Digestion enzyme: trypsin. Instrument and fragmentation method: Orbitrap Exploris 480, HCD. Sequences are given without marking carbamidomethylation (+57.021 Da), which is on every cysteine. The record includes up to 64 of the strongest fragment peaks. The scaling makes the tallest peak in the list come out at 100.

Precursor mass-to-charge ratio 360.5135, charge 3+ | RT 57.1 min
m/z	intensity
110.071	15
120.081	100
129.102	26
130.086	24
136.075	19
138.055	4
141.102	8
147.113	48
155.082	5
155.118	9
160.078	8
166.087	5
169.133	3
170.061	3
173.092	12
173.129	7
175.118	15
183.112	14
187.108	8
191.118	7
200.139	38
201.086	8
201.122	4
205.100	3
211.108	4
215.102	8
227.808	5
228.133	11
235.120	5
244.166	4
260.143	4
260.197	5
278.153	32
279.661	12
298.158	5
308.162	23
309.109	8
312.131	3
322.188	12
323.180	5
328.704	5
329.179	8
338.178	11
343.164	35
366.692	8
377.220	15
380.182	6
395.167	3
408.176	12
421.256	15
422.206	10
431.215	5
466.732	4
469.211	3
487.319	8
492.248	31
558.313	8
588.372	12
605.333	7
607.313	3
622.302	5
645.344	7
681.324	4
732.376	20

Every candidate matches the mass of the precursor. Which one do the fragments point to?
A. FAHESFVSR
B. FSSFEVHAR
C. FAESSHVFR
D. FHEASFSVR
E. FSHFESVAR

Answer C: FAESSHVFR.

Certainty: very strong, 99%
Annotation:
ion	m/z
immonium H	110.071
immonium F	120.081
y1	175.118
a2	191.118
y4++	279.661
SSH internal	312.131
y2	322.188
y5++	323.180
y6++	366.692
y3	421.256
y7-H2O++	422.206
y7++	431.215
y8++	466.732
y4	558.313
y5	645.344
y6	732.376